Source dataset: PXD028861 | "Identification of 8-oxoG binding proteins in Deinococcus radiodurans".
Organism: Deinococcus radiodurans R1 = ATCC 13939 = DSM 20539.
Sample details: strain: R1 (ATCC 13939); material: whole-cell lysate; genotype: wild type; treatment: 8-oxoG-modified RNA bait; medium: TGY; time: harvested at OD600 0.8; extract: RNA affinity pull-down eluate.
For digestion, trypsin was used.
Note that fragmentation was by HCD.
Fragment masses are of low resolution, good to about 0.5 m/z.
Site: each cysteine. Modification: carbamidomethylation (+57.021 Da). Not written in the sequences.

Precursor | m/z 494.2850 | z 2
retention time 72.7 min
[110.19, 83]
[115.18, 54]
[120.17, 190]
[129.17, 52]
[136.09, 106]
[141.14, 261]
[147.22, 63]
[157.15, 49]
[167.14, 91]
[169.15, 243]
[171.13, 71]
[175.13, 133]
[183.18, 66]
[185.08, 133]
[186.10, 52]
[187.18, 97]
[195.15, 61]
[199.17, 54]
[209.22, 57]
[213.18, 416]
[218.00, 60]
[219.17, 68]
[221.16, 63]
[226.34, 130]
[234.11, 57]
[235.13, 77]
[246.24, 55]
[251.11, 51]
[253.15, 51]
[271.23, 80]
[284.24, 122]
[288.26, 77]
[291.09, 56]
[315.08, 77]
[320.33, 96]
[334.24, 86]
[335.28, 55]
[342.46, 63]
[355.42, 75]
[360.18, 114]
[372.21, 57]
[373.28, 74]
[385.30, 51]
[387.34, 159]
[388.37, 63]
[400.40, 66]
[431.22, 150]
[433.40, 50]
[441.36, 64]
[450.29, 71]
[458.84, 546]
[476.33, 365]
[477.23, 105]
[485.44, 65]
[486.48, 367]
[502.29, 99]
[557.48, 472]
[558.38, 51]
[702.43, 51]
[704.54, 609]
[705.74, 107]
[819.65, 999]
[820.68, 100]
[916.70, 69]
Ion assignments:
m/z 120.17: imm F
m/z 141.14: a2
m/z 157.15: y1-H2O
m/z 169.15: b2
m/z 175.13: y1
m/z 271.23: y2-NH3
m/z 284.24: b3
m/z 288.26: y2
m/z 387.34: y3
m/z 431.22: b4
m/z 458.84: y8++
m/z 486.48: y4
m/z 502.29: b5
m/z 557.48: y5
m/z 558.38: y5 M+1
m/z 704.54: y6
m/z 819.65: y7
m/z 820.68: y7 M+1
m/z 916.70: y8
Best candidate: APDFAVVLR (99%)
PTMs: none; Mass error: +0.5 ppm; Share of listed intensity explained: 55%; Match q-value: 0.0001; Order taken from the database: none